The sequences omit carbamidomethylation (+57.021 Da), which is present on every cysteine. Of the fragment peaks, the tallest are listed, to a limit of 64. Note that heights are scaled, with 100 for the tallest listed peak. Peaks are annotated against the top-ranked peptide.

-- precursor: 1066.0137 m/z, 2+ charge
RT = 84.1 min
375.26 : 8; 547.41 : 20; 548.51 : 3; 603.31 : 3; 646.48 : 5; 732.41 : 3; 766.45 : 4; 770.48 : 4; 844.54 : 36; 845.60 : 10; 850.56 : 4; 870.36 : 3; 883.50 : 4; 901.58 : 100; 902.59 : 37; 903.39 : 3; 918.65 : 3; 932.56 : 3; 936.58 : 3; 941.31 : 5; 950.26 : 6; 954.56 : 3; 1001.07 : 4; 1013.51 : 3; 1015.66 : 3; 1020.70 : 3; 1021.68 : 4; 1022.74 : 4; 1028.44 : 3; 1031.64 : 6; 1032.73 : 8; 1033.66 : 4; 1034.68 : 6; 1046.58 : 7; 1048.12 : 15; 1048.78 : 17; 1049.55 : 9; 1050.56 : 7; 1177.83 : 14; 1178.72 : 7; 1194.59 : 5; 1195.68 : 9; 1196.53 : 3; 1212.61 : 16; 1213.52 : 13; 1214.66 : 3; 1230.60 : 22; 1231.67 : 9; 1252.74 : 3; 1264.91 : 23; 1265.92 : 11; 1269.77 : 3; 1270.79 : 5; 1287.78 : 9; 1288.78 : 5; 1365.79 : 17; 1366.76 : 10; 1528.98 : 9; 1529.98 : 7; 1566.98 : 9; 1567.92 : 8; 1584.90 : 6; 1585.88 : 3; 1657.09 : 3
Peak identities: 375.26 = y3 +SIR, 547.41 = y5 +GD, 646.48 = y6 +V, 844.54 = y8 +PT, 901.58 = y9 +G, 1177.83 = y11 +LY, 1264.91 = y12 +S, 1365.79 = y13 +T, 1528.98 = y14 +Y, 1657.09 = y15 +Q, 950.26 = y17++ +QN, 603.31 = b5, 766.45 = b6 +Y, 954.56 = b8 +TS, 1230.60 = b10 +LY, 1287.78 = b11 +G, 1584.90 = b14 +PTV, 883.50 = y9-H2O, 1046.58 = y10-H2O, 850.56 = b7-NH3, 936.58 = b8-H2O, 1212.61 = b10-H2O, 1269.77 = b11-H2O, 1270.79 = b11-NH3, 1566.98 = b14-H2O, 548.51 = y5 13C, 845.60 = y8 13C, 902.59 = y9 13C, 1178.72 = y11 13C, 1213.52 = b10-H2O 13C, 1231.67 = b10 13C, 1265.92 = y12 13C, 1288.78 = b11 13C, 1529.98 = y14 13C, 1585.88 = b14 13C
Proposed peptide: MTQNQYTSLYGPTVGDSIR, 99%
Formula: C91H143N25O32S
Stretches of unproven order: M1-T2, Q3-N4, L9-Y10, P12-T13, G15-D16, S17-R19

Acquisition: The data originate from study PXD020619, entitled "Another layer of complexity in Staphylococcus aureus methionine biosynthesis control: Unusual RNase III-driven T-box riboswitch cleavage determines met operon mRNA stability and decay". Source organism: Staphylococcus aureus subsp. aureus str. Newman. Digestion of the proteins employed trypsin. Ions fragmented via CID. MS2 resolution: low (0.5 m/z tolerance).